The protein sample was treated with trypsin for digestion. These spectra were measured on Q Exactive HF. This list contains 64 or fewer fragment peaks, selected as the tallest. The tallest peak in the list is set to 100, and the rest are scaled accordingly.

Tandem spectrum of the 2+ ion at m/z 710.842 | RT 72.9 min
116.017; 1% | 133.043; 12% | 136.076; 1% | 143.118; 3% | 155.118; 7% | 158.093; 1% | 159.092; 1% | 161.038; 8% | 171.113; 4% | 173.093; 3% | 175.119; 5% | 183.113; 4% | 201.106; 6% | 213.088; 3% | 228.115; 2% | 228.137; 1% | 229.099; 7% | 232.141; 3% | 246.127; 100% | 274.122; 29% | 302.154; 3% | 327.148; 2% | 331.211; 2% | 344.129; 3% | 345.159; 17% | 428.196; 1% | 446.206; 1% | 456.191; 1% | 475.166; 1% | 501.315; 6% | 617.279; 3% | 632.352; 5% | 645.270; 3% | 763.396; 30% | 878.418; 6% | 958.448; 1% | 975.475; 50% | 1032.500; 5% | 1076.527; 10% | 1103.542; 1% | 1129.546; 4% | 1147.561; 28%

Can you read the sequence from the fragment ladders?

With m/z 710.842 and charge 2+, the precursor has a neutral mass of 1419.669 Da.

The y ladder begins at 19.018 (water plus a proton) and is read from the C-terminus:
y1 175.119: +156.101 = R
y2 232.141: +57.022 = G
y3 331.211: +99.070 = V
y5 501.315: +170.104 = perhaps A + V, or G + L/I (order unknown)
y6 632.352: +131.037 = M
y7 763.396: +131.044 = M
y8 878.418: +115.022 = D
y9 975.475: +97.057 = P
y10 1076.527: +101.052 = T
y11 1147.561: +71.034 = A
Beyond the last y ion, up to the whole peptide (MH+): 273.12 = perhaps C(+57.02) + L/I, or S + W (order unknown)

b series (read from the N-terminus; start 1.007, a proton):
b2 274.122: +273.115 = perhaps C(+57.02) + L/I, or S + W (order unknown)
b3 345.159: +71.037 = A
b4 446.206: +101.047 = T

Partial sequence: <273.115>ATPDMM<170.104>VGR.

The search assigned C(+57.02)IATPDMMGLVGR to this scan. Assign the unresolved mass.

C(+57.02)I accounts for the 273.115 gap (calc. 273.115).
GL accounts for the 170.104 gap (calc. 170.106).
Peptide mass: 1419.667 Da (calculated).

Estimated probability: 99%
What each peak is: a_1 = 133.043, int(GL-CO) = 143.118, y_1-NH3 = 158.093, int(GL) = 171.113, int(AT) = 173.093, y_1 = 175.119, int(PD) = 213.088, y_2 = 232.141, a_2 = 246.127, b_2 = 274.122, int(MGL) = 302.154, b_3-H2O = 327.148, y_3 = 331.211, int(PDM) = 344.129, b_3 = 345.159, b_4-H2O = 428.196, b_4 = 446.206, int(PDMM) = 475.166, y_5 = 501.315, y_6 = 632.352, int(PDMMGL) = 645.270, y_7 = 763.396, y_8 = 878.418, y_9-NH3 = 958.448, y_9 = 975.475, y_10 = 1076.527, y_11-H2O = 1129.546, y_11 = 1147.561